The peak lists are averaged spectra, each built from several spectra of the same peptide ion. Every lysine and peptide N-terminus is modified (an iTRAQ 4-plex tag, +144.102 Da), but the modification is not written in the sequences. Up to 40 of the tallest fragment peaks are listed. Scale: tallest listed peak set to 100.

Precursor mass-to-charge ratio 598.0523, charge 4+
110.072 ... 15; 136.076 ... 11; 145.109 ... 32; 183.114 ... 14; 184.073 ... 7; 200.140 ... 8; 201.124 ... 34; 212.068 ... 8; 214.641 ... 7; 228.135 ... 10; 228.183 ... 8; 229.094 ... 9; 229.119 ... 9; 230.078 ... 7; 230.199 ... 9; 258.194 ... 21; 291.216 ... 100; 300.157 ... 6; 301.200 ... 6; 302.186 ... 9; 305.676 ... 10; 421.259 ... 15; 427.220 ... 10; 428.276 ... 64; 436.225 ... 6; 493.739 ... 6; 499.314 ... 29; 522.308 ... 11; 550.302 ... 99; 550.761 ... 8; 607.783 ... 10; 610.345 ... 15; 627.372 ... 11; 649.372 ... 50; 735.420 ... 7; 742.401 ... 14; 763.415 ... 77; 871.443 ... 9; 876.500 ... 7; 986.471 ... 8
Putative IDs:
1. IYEVNLADLNNDEDQAHK [secure]
Molecular formula: C97[13C]6H161N27[15N]2O36
Calculated mass: 2388.1801 Da
Intensity explained: 94%
Bonds covered: 15 of 17
Species: Plasmodium falciparum
Fragment matches: y1 (291.216); y2 (428.276); y2++ (214.641); y3 (499.314); y4 (627.372); y5 (742.401); y6 (871.443); y6++ (436.225); y7 (986.471); y7++ (493.739); y8++ (550.761); y9++ (607.783); b1 (258.194); b2 (421.259); b3 (550.302); b4 (649.372); b5 (763.415); b6 (876.500); y4-NH3 (610.345); y4-NH3++ (305.676); y6-H2O++ (427.220); a1 (230.199); a3 (522.308); a5 (735.420); int(NL-CO) (200.140); int(EV-CO) (201.124); int(NL) (228.135); int(NN) (229.094); int(EV) (229.119); int(ND) (230.078); int(LAD) (300.157); Imm-H (110.072); Imm-Y (136.076); cleaved tag (145.109)

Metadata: Sampled organism(s): Plasmodium falciparum. The method of fragmentation was HCD.